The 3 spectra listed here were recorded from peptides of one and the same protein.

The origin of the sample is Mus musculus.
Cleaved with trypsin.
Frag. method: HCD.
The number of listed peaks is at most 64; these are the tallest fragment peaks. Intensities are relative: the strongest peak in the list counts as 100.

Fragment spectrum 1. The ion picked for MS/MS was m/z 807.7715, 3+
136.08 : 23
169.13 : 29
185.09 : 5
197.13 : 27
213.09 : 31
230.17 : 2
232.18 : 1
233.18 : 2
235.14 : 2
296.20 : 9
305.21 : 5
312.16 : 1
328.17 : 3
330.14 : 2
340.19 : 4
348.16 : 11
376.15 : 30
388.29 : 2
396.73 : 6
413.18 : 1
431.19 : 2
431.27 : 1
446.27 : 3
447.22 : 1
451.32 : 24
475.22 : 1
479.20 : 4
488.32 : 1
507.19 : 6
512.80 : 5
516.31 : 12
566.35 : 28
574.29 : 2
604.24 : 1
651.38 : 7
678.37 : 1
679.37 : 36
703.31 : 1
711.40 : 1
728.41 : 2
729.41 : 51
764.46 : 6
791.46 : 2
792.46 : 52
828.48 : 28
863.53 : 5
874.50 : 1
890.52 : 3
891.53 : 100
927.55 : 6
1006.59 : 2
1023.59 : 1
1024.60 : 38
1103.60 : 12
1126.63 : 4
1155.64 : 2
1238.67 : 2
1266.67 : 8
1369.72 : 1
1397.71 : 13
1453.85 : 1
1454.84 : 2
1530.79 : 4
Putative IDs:
- (tmtpro)-PNYIVPDYMPVVYDK(tmtpro) [near certain]
What each peak is:
  891.53 b5
  792.46 b4
  729.41 y3
  1024.60 y6
  679.37 b3
  213.09 internal PD
  376.15 internal PDY
  169.13 internal VP-CO
  828.48 y4
  566.35 y2
  197.13 internal VP
  451.32 y1
  136.08 imm. Y
  1397.71 b9
  516.31 b2
  1103.60 b7
  296.20 internal PVV
  1266.67 b8
  651.38 a3
  507.19 internal PDYM
  764.46 a4
  927.55 y5
  512.80 y6++
  185.09 internal PD-CO
  863.53 a5
  305.21 cleaved tag
  1530.79 y10
  328.17 internal MPV
  1155.64 y7
  1006.59 y6-H2O
  574.29 internal PVVYD
  1238.67 a8
  874.50 b5-NH3
  703.31 internal PDYMPV
  604.24 internal PDYMP
  1369.72 a9
  312.16 internal VPD
  488.32 a2
  475.22 internal VPDY
  711.40 y3-H2O

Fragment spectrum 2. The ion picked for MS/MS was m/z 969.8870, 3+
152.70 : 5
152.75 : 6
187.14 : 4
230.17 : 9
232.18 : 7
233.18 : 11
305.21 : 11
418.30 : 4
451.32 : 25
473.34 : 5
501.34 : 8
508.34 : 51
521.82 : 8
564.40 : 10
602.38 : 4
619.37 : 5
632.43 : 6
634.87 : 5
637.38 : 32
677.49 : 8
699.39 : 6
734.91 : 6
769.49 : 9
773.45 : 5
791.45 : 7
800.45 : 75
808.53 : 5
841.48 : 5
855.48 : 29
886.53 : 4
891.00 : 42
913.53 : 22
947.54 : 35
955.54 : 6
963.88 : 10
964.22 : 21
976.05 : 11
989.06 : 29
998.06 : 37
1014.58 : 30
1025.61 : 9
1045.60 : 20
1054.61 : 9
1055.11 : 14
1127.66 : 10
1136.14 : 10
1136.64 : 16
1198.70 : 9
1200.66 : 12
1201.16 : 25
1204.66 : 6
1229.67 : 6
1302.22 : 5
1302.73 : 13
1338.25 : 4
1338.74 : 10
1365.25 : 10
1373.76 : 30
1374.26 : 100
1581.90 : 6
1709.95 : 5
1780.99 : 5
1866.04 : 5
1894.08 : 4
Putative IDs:
- (tmtpro)-PVTGNLRPEEALQALTIYEGK(tmtpro) [near certain]
What each peak is:
  800.45 y4
  508.34 y2
  891.00 b14++
  998.06 b16++
  947.54 b15++
  637.38 y3
  1014.58 y6
  855.48 b13++
  989.06 b16-H2O++
  451.32 y1
  1201.16 b19++ isotope
  913.53 y5
  964.22 p-NH3+++
  1045.60 b17-H2O++
  1136.64 b18++ isotope
  1055.11 b17++ isotope
  1200.66 b19++
  305.21 cleaved tag
  1127.66 y7
  1136.14 b18++
  963.88 p-H2O+++
  1025.61 b7-NH3
  1054.61 b17++
  1198.70 y8
  501.34 b2
  521.82 b7++
  791.45 b12++
  699.39 b10++
  734.91 b11++
  1581.90 b12
  634.87 b9++
  473.34 a2
  1709.95 b13
  773.45 b5
  619.37 y3-H2O
  1780.99 b14
  602.38 b3
  1894.08 b15
  886.53 b6

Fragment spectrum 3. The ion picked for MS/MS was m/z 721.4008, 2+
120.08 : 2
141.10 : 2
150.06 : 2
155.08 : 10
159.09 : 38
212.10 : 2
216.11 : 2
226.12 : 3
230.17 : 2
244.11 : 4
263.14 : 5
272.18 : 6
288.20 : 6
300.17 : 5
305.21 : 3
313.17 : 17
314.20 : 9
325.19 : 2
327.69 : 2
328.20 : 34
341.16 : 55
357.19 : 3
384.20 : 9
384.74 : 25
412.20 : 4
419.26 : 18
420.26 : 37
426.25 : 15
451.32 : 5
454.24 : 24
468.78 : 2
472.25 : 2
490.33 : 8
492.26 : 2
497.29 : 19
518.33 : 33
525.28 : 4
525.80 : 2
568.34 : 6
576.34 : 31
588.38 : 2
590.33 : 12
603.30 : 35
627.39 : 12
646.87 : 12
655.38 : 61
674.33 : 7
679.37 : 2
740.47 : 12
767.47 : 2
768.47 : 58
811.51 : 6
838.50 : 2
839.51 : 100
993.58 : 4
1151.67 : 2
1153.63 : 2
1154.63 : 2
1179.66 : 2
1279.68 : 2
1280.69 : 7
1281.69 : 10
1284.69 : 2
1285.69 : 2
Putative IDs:
- (tmtpro)-NVHLAPGWLM [near certain]
What each peak is:
  839.51 b5
  655.38 b3
  768.47 b4
  341.16 internal PGW
  159.09 imm. W
  420.26 b5++
  603.30 y5
  518.33 b2
  454.24 internal PGWL
  497.29 b7++
  419.26 b1
  740.47 a4
  590.33 b8++
  627.39 a3
  646.87 b9++
  155.08 internal PG
  490.33 a2
  674.33 y6
  272.18 internal WL-CO
  811.51 a5
  300.17 internal WL
  263.14 y2
  244.11 internal GW
  412.20 internal APGW
  993.58 b7
  357.19 internal GWL
  226.12 internal APG
  305.21 cleaved tag
  1151.67 a8
  216.11 internal GW-CO
  150.06 y1
  1179.66 b8
  468.78 b6++

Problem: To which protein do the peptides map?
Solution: Cytoplasmic dynein 1 heavy chain 1 (Dync1h1, Q9JHU4).